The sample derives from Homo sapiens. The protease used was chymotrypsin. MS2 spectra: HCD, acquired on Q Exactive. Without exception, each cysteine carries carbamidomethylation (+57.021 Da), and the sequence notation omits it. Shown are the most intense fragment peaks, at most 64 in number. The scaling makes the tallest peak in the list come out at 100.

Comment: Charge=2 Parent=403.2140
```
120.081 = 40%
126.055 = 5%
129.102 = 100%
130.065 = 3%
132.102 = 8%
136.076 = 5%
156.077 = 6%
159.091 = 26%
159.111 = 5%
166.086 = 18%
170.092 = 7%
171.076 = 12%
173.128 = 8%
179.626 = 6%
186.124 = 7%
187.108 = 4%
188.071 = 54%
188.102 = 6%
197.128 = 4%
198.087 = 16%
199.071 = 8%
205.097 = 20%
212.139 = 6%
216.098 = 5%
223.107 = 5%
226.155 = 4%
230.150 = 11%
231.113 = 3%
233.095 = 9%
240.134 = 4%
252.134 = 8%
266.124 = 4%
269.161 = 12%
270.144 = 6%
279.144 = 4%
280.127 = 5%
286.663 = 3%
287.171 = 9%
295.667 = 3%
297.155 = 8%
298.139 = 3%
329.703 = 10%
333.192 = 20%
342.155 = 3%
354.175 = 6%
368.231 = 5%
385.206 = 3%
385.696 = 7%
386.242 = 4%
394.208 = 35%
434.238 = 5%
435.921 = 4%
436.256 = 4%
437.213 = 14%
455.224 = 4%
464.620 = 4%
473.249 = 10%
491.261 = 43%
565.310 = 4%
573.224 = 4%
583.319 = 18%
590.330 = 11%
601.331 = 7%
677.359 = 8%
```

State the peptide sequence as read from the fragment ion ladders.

Neutral mass 804.413 Da (precursor m/z 403.2140, 2+).

Start at 19.018 (water plus a proton) and follow the y series from the C-terminus:
y1 205.097: +186.079 = W
y2 333.192: +128.095 = K
y3 434.238: +101.046 = T
y4 491.261: +57.023 = G
y5 590.330: +99.069 = V
y6 677.359: +87.029 = S
Subtract the last y ion from the whole peptide (MH+): 128.06 = Q

b series, reading in from the N-terminus, initial value a proton (1.007):
b2 216.098: +215.091 = a gap that fits N + T, or Q + S (order open)
b(n) 601.331: +385.233 = a gap, not read here
Difference between MH+ less water and the last b ion: 186.08 = W

Answer: the peptide is QSVGTKW, with calculated mass 804.413 Da.

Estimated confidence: 99%
Peak assignments:
205.097	y1
333.192	y2
434.238	y3
491.261	y4
590.330	y5
295.667	y5++
677.359	y6
216.098	b2
601.331	b6
473.249	y4-H2O
286.663	y5-H2O++
198.087	b2-H2O
199.071	b2-NH3
297.155	b3-H2O
298.139	b3-NH3
354.175	b4-H2O
455.224	b5-H2O
583.319	b6-H2O
188.102	a2
287.171	a3
394.208	precursor-H2O++
386.242	int VGTK
159.091	imm W